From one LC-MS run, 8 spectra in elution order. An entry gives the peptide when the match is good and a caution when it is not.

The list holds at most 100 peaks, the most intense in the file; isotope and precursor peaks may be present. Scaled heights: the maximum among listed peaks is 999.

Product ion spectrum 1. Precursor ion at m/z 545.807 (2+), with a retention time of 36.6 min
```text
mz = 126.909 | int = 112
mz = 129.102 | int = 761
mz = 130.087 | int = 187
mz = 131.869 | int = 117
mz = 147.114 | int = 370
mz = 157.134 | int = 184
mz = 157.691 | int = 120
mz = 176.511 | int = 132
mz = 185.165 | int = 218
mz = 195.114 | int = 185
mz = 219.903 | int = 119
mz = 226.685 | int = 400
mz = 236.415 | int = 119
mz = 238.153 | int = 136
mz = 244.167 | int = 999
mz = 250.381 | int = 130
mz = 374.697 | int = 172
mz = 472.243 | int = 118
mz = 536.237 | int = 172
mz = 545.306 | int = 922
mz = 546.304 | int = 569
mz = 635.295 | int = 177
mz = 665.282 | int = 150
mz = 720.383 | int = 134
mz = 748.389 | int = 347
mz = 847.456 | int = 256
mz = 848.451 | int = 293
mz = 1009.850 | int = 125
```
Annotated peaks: 147.114 is y1; 244.167 is y2; 748.389 is b6; 374.697 is b6++; 847.456 is b7; 129.102 is y1-H2O; 130.087 is y1-NH3
Suggested sequence: KQLFAC(cam)VPK, probability 90%
Theoretical neutral mass: 1089.6005 Da
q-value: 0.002

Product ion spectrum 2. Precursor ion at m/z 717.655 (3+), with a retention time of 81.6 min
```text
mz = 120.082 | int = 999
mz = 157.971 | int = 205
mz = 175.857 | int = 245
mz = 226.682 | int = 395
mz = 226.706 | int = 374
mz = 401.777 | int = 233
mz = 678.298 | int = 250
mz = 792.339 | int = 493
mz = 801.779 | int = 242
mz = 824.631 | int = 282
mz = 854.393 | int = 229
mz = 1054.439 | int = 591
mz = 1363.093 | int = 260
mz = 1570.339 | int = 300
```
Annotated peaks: 678.298 is y6; 792.339 is y7; 1054.439 is y9; 120.082 is imm F
Suggested sequence: ETGSSKGFGFVDFNSEEDAK, probability 60%

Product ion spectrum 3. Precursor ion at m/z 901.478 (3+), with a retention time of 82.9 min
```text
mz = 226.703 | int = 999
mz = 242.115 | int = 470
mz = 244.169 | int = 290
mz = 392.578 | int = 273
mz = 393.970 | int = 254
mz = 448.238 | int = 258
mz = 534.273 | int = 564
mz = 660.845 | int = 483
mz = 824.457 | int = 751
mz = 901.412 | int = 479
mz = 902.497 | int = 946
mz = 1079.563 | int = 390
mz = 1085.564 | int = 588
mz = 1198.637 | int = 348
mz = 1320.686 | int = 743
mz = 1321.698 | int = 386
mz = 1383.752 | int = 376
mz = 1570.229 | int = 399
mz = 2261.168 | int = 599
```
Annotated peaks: 244.169 is y2; 824.457 is y8; 1079.563 is y11; 1320.686 is y14; 660.845 is y14++; 1085.564 is b11; 1198.637 is b12; 448.238 is b9-H2O++; 534.273 is b11-H2O++; 242.115 is PGS internal; 1321.698 is y14 isotope
Suggested sequence: KADTTTPTPTAILAPGSPASPPGSLEPK, probability 60%

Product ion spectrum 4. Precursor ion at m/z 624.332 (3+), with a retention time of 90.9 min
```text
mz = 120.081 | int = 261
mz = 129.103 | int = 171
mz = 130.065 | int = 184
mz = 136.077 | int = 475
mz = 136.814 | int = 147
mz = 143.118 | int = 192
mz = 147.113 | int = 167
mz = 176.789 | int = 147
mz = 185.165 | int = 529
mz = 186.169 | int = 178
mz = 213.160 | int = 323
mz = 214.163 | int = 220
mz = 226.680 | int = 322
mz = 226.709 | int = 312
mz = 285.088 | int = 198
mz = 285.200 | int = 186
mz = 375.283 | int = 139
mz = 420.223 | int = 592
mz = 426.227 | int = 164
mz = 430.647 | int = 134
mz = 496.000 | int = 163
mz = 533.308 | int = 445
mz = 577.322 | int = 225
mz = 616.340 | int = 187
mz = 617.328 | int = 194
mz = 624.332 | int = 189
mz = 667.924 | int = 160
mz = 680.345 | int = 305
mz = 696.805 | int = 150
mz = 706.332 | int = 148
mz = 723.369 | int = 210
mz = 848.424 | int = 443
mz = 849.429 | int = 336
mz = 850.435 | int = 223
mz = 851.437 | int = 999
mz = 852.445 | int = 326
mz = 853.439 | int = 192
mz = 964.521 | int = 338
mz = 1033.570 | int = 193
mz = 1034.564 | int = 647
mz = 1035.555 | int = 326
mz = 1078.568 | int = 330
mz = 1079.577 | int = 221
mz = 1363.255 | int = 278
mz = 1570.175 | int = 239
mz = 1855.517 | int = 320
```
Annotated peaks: 420.223 is y4; 533.308 is y5; 680.345 is y6; 723.369 is b7; 851.437 is b9; 426.227 is b9++; 964.521 is b10; 1078.568 is b11; 624.332 is precursor+++; 852.445 is b9 isotope; 1079.577 is b11 isotope
Suggested sequence: (pyro)-QISRPSAAGINLM(ox)IGSTR, probability 90%
Theoretical neutral mass: 1869.9731 Da
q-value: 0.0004

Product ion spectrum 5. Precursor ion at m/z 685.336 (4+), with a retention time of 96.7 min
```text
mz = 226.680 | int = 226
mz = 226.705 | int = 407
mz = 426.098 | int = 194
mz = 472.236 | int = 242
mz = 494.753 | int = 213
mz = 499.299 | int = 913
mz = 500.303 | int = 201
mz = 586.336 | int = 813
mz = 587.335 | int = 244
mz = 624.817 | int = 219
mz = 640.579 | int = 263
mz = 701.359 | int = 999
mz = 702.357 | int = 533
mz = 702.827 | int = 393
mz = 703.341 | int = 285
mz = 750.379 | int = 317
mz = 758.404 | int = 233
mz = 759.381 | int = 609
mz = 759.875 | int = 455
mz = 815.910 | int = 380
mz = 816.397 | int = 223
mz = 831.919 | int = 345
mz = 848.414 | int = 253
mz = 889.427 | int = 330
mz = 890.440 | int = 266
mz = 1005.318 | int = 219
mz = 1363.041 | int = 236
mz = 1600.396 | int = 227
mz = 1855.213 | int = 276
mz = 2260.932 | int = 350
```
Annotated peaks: 499.299 is y4; 586.336 is y5; 701.359 is y6; 702.827 is b13++; 759.381 is b14++; 815.910 is b15++; 889.427 is b16++; 472.236 is y8-H2O++; 750.379 is b14-H2O++; 500.303 is y4 isotope; 587.335 is y5 isotope; 702.357 is y6 isotope
Suggested sequence: DPGEARPDITHQSLLM(ox)LM(ox)DSPLNR, probability 90%
Theoretical neutral mass: 2737.3163 Da
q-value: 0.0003

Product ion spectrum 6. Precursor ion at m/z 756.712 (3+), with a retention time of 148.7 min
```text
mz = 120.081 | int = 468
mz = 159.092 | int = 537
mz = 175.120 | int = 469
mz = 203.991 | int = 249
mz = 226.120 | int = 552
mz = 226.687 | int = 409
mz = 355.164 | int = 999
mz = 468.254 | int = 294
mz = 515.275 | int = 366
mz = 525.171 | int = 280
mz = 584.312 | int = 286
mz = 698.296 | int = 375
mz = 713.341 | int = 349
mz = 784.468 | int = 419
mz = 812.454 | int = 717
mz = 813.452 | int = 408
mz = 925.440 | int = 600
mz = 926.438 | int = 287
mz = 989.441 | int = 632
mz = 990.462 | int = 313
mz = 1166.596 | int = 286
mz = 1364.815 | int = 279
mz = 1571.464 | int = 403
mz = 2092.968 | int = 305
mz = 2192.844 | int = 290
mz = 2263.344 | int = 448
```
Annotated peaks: 175.120 is y1; 713.341 is y5; 989.441 is y7; 515.275 is b5; 812.454 is b8; 1166.596 is b11; 925.440 is y7-CH4SO; 584.312 is b6-H2O; 355.164 is PQE internal; 120.081 is imm F; 813.452 is b8 isotope; 926.438 is y7-CH4SO isotope
Suggested sequence: KTEGVSPIPQEIFEYLM(ox)DR, probability 90%
Theoretical neutral mass: 2267.1144 Da
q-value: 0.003

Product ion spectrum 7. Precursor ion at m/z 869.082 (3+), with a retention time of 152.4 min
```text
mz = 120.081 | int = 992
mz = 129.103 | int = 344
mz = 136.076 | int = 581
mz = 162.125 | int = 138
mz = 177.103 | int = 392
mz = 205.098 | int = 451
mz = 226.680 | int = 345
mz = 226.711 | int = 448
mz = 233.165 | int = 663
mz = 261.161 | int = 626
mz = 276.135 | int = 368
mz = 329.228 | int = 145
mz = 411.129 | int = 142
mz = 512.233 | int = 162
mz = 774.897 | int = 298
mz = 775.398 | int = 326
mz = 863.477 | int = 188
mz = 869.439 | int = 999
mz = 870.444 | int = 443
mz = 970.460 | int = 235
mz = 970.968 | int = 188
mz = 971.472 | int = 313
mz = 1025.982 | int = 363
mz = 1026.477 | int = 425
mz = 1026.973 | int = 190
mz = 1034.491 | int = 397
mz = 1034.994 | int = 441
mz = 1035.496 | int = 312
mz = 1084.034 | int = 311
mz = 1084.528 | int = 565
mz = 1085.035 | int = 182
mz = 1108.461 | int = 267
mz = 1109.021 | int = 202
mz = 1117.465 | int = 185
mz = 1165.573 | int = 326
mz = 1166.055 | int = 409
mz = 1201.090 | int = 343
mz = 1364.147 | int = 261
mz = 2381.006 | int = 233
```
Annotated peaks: 863.477 is y7; 774.897 is y13++; 970.460 is y16++; 1034.491 is y17++; 1084.034 is y18++; 1165.573 is y19++; 1201.090 is y20++; 205.098 is b2; 276.135 is b3; 775.398 is y6-NH3; 1025.982 is y17-NH3++; 177.103 is a2; 120.081 is imm F; 136.076 is imm Y; 970.968 is y16++ isotope; 971.472 is y16++ 2nd isotope; 1026.477 is y17-NH3++ isotope; 1026.973 is y17-NH3++ 2nd isotope; 1034.994 is y17++ isotope; 1035.496 is y17++ 2nd isotope; 1084.528 is y18++ isotope; 1085.035 is y18++ 2nd isotope
Suggested sequence: GFAYVQFEDVRDAEDALYNLNR, probability 90%
Theoretical neutral mass: 2604.2245 Da
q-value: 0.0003

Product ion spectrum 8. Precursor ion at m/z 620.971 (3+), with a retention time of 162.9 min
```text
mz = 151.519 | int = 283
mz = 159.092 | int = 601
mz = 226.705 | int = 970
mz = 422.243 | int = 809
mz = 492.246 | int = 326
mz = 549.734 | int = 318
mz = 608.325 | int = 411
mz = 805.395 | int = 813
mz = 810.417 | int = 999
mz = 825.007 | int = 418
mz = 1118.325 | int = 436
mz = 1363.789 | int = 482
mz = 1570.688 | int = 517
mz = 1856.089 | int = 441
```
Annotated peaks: 422.243 is y4; 608.325 is y5; 810.417 is y7; 805.395 is b6; 159.092 is imm W
Suggested sequence: KDWLFDM(ox)VTTWFGAK, probability 90%
Theoretical neutral mass: 1859.8916 Da
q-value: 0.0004

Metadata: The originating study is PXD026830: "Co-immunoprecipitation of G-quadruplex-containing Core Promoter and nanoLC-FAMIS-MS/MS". The analysed material came from Homo sapiens. Digestion enzyme: trypsin. MS/MS on Orbitrap Exploris 480, fragmentation by HCD.